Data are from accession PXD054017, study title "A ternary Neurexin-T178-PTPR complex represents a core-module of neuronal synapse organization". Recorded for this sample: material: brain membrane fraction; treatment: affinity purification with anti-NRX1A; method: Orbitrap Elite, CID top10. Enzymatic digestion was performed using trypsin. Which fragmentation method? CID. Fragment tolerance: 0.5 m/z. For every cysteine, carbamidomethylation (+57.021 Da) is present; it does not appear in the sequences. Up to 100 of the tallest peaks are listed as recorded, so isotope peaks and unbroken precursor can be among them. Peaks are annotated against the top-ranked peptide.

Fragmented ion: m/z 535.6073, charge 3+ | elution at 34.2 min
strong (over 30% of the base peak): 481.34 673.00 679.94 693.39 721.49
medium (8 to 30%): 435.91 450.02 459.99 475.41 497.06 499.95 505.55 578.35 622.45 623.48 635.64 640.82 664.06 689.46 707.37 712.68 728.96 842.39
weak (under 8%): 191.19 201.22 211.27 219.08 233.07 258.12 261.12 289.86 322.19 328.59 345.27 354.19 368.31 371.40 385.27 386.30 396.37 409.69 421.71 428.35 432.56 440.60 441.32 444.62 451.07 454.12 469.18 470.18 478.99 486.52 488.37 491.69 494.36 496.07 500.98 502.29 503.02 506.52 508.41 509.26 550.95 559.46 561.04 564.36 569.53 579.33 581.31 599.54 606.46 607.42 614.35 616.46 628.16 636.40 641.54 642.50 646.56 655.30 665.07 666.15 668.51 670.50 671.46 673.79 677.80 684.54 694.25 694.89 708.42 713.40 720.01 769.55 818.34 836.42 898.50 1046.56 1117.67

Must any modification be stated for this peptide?
Yes, it has oxidation on M12.

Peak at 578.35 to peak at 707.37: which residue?
Gap of 129.02 observed, consistent with residue mass 129.04 for glutamate (E).

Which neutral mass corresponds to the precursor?
With 1.00728 as the proton mass, (m/z − 1.00728) × 3 = 1603.800 Da.

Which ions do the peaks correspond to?
b2 261.12 | y2 322.19 | b8²⁺ or y3 450.02 | y7²⁺ 475.41 | y12³⁺ 481.34 | b4 488.37 | b9-H2O²⁺ 505.55 | y4 578.35 | y4+i 579.33 | y10²⁺ 623.48 | y11-H2O²⁺ 664.06 | y11²⁺ 673.00 | y5-H2O 689.46 | y5 707.37 | y5+i 708.42 | y12-H2O²⁺ 712.68 | y12²⁺ 721.49 | b7 769.55 | y6 836.42 | b8 898.50 | y8 1046.56 | y9 1117.67

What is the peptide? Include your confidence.
YPVKAPLEEQQM[Oxidation]R
Match probability: 0.99
Runners-up: none

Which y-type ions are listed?
y2, y4, y5, y6, y7, y8, y9, y10, y11 and y12.

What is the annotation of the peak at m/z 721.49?
At m/z 721.49 the ion is y12²⁺, which denotes the last 12 residues (PVKAPLEEQQMR), charge 2+.

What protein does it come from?
Isoform 7 of Regulating synaptic membrane exocytosis protein 1 (Rims1, Q99NE5-7, Mus musculus), residues 386 to 398; number of other genes with the same peptide: 1.

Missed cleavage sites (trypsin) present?
The enzyme failed to cut after K4, giving a count of 1.